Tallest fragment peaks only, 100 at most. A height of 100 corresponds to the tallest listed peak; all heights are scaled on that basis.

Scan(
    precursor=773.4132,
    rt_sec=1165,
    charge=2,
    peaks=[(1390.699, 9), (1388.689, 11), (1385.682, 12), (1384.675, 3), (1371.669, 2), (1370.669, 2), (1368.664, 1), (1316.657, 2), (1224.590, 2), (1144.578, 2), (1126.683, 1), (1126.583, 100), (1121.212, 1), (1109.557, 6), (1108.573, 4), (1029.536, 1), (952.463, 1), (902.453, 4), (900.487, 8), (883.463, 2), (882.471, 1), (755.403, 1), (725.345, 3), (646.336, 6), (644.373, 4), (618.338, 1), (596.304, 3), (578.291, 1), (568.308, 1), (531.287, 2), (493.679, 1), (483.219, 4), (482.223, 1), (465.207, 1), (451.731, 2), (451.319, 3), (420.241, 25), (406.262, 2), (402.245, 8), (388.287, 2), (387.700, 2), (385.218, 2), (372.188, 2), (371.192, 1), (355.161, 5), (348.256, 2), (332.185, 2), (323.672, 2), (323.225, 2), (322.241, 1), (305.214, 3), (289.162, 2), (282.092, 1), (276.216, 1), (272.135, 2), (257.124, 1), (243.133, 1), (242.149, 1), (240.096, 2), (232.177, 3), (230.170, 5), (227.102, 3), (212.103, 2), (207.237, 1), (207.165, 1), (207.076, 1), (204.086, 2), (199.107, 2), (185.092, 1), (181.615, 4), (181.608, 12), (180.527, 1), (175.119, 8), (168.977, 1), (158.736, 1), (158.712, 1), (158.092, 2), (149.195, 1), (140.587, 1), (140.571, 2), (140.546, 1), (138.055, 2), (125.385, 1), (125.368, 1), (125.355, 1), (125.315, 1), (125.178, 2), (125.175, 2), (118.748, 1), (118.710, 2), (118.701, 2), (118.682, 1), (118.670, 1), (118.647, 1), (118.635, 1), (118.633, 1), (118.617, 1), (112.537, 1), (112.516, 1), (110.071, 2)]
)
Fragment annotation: 175.119 y1 | 289.162 y2 | 402.245 y3 | 531.287 y4 | 644.373 y5 | 900.487 y7 | 1029.536 y8 | 1126.583 y9 | 420.241 b1 | 646.336 b3 | 902.453 b5 | 1144.578 b7 | 158.092 y1-NH3 | 272.135 y2-NH3 | 385.218 y3-NH3 | 755.403 y6-NH3 | 882.471 y7-H2O | 883.463 y7-NH3 | 1108.573 y9-H2O | 1109.557 y9-NH3 | 618.338 a3 | 199.107 int. PE-CO | 227.102 int. PE | 242.149 int. QL | 243.133 int. LE | 257.124 int. QQ | 355.161 int. PEQ | 371.192 int. QLE | 483.219 int. PEQQ | 596.304 int. PEQQL | 725.345 int. PEQQLE | 305.214 tag ion
Possible identities:
  [+304.2071]-DPEQQLELNR (almost certain)
Elemental formula: C59[13C]7H109N17[15N]2O23
Calculated mass: 1544.8119 Da
Error: -0.1 ppm
Intensity explained: 59%
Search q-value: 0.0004
From protein: Protein TMEPAI (PMEPA1, Q969W9)
Organism: Homo sapiens
Observed mass: 1544.812 Da

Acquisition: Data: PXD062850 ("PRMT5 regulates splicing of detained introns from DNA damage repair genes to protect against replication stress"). Sample organism: Homo sapiens. Recorded for this sample: material: Merkel cell carcinoma cells. Peptides were produced with trypsin as the protease. The fragmentation method was HCD, and the measurements were made on Orbitrap Eclipse.